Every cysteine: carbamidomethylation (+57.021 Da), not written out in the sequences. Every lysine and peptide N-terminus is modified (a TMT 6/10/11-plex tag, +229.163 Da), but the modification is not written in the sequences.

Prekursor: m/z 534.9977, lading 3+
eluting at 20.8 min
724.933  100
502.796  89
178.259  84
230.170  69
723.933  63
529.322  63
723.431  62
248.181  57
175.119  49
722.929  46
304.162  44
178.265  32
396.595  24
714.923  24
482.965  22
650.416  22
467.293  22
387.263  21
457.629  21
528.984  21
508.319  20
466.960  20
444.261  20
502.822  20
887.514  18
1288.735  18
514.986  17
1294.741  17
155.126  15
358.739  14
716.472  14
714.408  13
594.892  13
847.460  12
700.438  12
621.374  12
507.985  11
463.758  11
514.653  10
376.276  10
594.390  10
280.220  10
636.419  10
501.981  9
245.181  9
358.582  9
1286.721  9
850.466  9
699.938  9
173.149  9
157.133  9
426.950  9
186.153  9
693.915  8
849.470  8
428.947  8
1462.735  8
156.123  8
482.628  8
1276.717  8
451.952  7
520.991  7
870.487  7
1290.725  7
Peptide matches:
  KEPKEER (confidence 80%)
Precursor neutral mass: 1601.971 Da
Ions assigned: 175.119 -> y1; 230.170 -> cleaved tag; 304.162 -> y2; 358.739 -> b2(2+); 444.261 -> y5(2+); 529.322 -> precursor-17(3+); 650.416 -> b5(2+); 716.472 -> b2; 870.487 -> y5-17; 887.514 -> y5

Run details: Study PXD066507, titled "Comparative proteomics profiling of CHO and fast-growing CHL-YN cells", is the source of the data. Organism(s): Cricetulus griseus. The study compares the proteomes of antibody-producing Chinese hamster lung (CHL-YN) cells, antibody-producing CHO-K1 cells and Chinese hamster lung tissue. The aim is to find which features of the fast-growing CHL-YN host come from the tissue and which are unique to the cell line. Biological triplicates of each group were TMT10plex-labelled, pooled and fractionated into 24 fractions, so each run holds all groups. The sample: tmt channels: CHO-K1-IgG cells, CHL-YN-IgG cells, lung tissue (triplicates); fraction: 12. The protease used was trypsin. Acquisition details: instrument Orbitrap Fusion Lumos, fragmentation HCD.